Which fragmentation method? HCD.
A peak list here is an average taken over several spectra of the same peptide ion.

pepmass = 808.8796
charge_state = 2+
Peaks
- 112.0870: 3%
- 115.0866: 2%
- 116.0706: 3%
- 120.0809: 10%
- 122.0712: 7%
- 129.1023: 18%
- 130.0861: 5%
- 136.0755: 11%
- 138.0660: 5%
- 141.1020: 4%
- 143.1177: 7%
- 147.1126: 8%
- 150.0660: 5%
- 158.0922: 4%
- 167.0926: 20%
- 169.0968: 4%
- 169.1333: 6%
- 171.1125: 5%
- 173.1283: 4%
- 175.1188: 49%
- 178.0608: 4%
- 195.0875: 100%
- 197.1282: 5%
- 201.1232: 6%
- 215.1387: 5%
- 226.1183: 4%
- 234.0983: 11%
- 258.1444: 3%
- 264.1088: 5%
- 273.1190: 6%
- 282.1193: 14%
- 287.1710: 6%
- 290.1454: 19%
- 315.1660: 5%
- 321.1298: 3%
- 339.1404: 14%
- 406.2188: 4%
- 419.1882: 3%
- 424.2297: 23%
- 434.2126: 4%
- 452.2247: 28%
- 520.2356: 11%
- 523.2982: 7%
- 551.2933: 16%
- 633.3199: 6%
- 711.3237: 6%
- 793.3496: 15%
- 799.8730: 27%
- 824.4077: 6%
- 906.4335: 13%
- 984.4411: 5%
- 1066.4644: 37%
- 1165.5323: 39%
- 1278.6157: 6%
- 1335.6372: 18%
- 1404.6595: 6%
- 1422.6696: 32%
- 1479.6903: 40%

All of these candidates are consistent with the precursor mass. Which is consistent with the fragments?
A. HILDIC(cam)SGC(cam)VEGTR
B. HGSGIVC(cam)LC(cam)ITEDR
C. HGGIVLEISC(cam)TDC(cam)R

HGSGIVC(cam)LC(cam)ITEDR, listed as B. b and y ions matched to peaks: 2 for A, 21 for B and 4 for C.

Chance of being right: 99%
Annotated peaks:
| m/z | ion |
|---|---|
| 195.0875 | b(2) |
| 175.1188 | y(1) |
| 1479.6903 | y(13) |
| 1165.5323 | y(9) |
| 1066.4644 | y(8) |
| 1422.6696 | y(12) |
| 452.2247 | b(5) |
| 799.8730 | precursor-H2O^2+ |
| 424.2297 | a(5) |
| 167.0926 | a(2) |
| 290.1454 | y(2) |
| 1335.6372 | y(11) |
| 551.2933 | b(6) |
| 793.3496 | y(6) |
| 339.1404 | b(4) |
| 282.1193 | b(3) |
| 906.4335 | y(7) |
| 520.2356 | y(4) |
| 523.2982 | a(6) |
| 143.1177 | internal GI-CO |
| 1404.6595 | y(12)-H2O |
| 633.3199 | y(5) |
| 273.1190 | y(2)-NH3 |
| 711.3237 | b(7) |
| 1278.6157 | y(10) |
| 824.4077 | b(8) |
| 264.1088 | b(3)-H2O |
| 171.1125 | internal GI |
| 215.1387 | internal IT |
| 197.1282 | internal IT-H2O |
| 984.4411 | b(9) |
| 315.1660 | internal GSGI |
| 158.0922 | y(1)-NH3 |
| 434.2126 | b(5)-H2O |
| 258.1444 | internal SGI |
| 321.1298 | b(4)-H2O |
| 112.0870 | Imm-R-NH3 |
| 419.1882 | y(3) |